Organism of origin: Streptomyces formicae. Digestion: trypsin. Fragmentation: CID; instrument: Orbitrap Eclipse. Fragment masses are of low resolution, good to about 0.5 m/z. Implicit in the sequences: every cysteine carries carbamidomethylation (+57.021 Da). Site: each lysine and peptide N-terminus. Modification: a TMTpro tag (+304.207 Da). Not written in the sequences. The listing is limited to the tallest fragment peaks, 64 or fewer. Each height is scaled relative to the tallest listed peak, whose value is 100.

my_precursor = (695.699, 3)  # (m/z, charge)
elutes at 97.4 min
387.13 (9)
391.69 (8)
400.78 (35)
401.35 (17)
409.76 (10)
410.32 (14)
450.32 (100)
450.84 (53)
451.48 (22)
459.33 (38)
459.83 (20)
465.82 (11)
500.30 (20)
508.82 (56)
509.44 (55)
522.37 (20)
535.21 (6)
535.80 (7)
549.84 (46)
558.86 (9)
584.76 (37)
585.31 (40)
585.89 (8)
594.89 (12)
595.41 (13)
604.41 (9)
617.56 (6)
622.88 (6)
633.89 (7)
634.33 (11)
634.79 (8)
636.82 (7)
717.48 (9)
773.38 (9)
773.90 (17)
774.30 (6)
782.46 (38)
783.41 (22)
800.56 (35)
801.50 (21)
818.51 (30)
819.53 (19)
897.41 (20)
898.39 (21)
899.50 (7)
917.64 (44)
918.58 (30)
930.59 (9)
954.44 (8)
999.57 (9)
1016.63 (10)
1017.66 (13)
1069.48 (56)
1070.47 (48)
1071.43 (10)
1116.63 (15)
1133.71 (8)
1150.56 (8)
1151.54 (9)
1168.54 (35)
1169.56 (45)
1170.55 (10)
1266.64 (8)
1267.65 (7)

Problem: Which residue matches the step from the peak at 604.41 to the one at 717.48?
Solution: Difference 113.07, in line with leucine or isoleucine (L/I) (residue mass 113.08).

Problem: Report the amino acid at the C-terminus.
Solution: That is arginine (R).

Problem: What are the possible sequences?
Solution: LADLTVVDGDPFTDFR - 99%

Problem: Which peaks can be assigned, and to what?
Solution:
y6: 782.46
y6^2: 391.69
y7: 897.41
y8: 954.44
y9: 1069.48
y9^2: 535.21
y10: 1168.54
y10^2: 584.76
y11^2: 634.33
b3: 604.41
b4: 717.48
b5: 818.51
b6: 917.64
b7: 1016.63
b9^2: 594.89
y10-18: 1150.56
y10-17: 1151.54
y6 M+1: 783.41
b5 M+1: 819.53
b6 M+1: 918.58

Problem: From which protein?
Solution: TolB protein (KY5_0227c, A0A291Q171), residues 1003 to 1018.

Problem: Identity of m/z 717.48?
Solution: The signal at m/z 717.48 corresponds to b4, namely the first 4 residues (LADL), charge 1+.

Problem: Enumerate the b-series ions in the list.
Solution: b3, b4, b5, b6, b7 and b9.